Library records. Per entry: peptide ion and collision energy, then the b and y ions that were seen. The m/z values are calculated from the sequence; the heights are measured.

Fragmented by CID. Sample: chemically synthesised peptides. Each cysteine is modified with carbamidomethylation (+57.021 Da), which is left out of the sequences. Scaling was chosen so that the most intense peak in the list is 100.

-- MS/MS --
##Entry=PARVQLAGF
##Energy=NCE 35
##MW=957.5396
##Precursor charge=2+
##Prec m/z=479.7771
Peak	MZ	Rel. Int.	ion
1	166.0863	39	y1+
2	169.0972	2	b2+
3	212.6370	1	b4++
4	223.1077	61	y2+
5	276.6663	16	b5++
6	294.1448	15	y3+
7	325.1983	15	b3+
8	333.2083	30	b6++
9	368.7269	72	b7++
10	397.2376	39	b8++
11	407.2289	18	y4+
12	424.2667	10	b4+
13	431.2507	1	y8++
14	535.2875	4	y5+
15	552.3253	49	b5+
16	634.3559	3	y6+
17	665.4093	68	b6+
18	736.4464	100	b7+
19	790.4570	7	y7+
20	793.4679	42	b8+
21	861.4941	4	y8+

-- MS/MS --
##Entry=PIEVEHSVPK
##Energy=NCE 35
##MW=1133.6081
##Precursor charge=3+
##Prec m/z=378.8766
Peak	MZ	Rel. Int.	ion
1	147.1128	8	y1+
2	211.1441	23	b2+
3	244.1656	31	y2+
4	284.1661	21	y5++
5	340.1867	9	b3+
6	343.2340	8	y3+
7	348.6874	4	y6++
8	353.1819	38	b6++
9	396.6980	19	b7++
10	398.2216	15	y7++
11	430.2660	28	y4+
12	439.2551	5	b4+
13	446.2322	24	b8++
14	462.7429	100	y8++
15	494.7585	12	b9++
16	519.2849	85	y9++
17	567.3250	8	y5+
18	568.2977	13	b5+
19	696.3675	5	y6+
20	705.3566	1	b6+
21	792.3887	1	b7+
22	795.4359	4	y7+
23	891.4570	11	b8+
24	924.4785	1	y8+

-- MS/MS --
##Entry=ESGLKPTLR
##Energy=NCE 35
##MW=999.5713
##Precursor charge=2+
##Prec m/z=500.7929
Peak	MZ	Rel. Int.	ion
1	175.1190	6	y1+
2	217.0819	1	b2+
3	243.6554	1	y4++
4	258.1448	1	b5++
5	274.1034	6	b3+
6	288.2030	1	y2+
7	307.7029	7	y5++
8	357.1951	1	b7++
9	364.2449	1	y6++
10	387.1874	6	b4+
11	389.2507	2	y3+
12	392.7556	31	y7++
13	436.2716	71	y8++
14	486.3035	100	y4+
15	515.2824	1	b5+
16	612.3351	1	b6+
17	614.3984	30	y5+
18	713.3828	1	b7+
19	727.4825	4	y6+
20	784.5040	5	y7+
21	826.4669	4	b8+
22	871.5359	1	y8+